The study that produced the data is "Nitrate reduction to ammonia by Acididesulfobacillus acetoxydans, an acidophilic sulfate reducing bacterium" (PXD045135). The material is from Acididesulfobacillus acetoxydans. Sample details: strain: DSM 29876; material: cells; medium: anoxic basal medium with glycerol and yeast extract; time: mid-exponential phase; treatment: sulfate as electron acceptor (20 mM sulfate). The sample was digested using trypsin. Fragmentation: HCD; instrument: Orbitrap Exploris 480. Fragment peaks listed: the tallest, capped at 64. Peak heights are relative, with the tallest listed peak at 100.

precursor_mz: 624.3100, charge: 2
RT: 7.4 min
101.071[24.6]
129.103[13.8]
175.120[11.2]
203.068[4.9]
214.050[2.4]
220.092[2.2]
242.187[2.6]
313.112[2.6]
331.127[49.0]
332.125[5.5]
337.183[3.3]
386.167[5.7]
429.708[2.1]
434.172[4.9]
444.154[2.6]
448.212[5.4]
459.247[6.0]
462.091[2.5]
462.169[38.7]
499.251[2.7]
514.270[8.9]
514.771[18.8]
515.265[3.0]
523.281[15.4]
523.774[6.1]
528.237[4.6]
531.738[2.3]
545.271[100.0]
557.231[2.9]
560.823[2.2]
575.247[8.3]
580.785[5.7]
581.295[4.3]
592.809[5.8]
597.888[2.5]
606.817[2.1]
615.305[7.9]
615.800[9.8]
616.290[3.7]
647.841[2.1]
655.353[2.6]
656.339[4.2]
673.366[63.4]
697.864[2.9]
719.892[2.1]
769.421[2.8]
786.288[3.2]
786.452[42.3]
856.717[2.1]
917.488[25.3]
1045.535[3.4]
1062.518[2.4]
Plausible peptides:
- SDQMIKPGSER, 99%
PTMs: none
Chemical formula: C50H86N16O19S
Calculated mass: 1246.5976 Da
Explained intensity: 85%
Cleavages seen: 8 of 10
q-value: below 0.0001
Taxon: Acididesulfobacillus acetoxydans
Precursor neutral mass: 1246.605 Da
Residues whose order the peaks leave open: G8-E10
Ions assigned: 101.071 [immonium Q]; 175.120 [y1]; 203.068 [b2]; 242.187 [int(IK)]; 313.112 [b3-H2O]; 331.127 [b3]; 337.183 [y6++]; 434.172 [a4]; 444.154 [b4-H2O]; 448.212 [y4]; 459.247 [y8++]; 462.169 [b4]; 514.270 [y9-H2O++]; 514.771 [y9-NH3++]; 523.281 [y9++]; 528.237 [y5-NH3]; 545.271 [y5]; 557.231 [b5-H2O]; 575.247 [b5]; 580.785 [y10++]; 615.305 [prec-H2O++]; 615.800 [prec-NH3++]; 655.353 [y6-H2O]; 656.339 [y6-NH3]; 673.366 [y6]; 769.421 [y7-NH3]; 786.452 [y7]; 917.488 [y8]; 1045.535 [y9]